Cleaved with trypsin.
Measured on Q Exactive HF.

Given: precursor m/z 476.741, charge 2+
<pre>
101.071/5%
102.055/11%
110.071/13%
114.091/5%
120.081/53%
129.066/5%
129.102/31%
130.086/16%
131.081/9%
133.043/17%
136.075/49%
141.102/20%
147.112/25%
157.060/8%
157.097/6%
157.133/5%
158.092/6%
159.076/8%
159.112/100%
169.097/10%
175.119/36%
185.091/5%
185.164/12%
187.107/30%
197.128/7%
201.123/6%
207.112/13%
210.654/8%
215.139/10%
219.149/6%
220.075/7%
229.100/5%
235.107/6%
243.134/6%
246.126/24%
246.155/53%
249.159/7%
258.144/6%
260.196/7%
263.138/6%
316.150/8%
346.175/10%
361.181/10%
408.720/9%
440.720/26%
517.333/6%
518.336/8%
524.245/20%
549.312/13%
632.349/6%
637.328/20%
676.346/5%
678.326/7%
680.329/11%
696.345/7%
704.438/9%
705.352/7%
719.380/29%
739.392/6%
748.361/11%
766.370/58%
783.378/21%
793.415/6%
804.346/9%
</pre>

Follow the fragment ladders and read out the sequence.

The precursor appears at m/z 476.741 with charge 2+; its neutral mass is 951.467 Da.

y-ion ladder, read starting at the C-terminus, from H2O plus a proton (19.018):
y1 175.119: +156.101 = R
y2 246.155: +71.036 = A
y3 361.181: +115.026 = D
y4 524.245: +163.064 = Y
y5 637.328: +113.083 = L/I
y6 766.370: +129.042 = E
The gap from the last y ion to the whole peptide (MH+) is 186.10, which corresponds to possibly S + V

b series, reading in from the N-terminus, initial value a proton (1.007):
b2 187.107: +186.100 = possibly S + V
b3 316.150: +129.043 = E

Combined: [gap 186.100]ELYDAR. These steps give only the mass of each gap. Each L may be isoleucine.

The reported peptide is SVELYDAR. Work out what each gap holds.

SV weighs 186.100, for the gap of 186.100.
Whole peptide: calculated 951.466 Da, measured 951.467.

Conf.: 99%
Fragment ions: 102.055 (imm E); 136.075 (imm Y); 158.092 (y1-17); 159.112 (a2); 169.097 (b2-18); 175.119 (y1); 187.107 (b2); 215.139 (internal EL-28); 243.134 (internal EL); 246.155 (y2); 316.150 (b3); 361.181 (y3); 524.245 (y4); 637.328 (y5); 748.361 (y6-18); 766.370 (y6)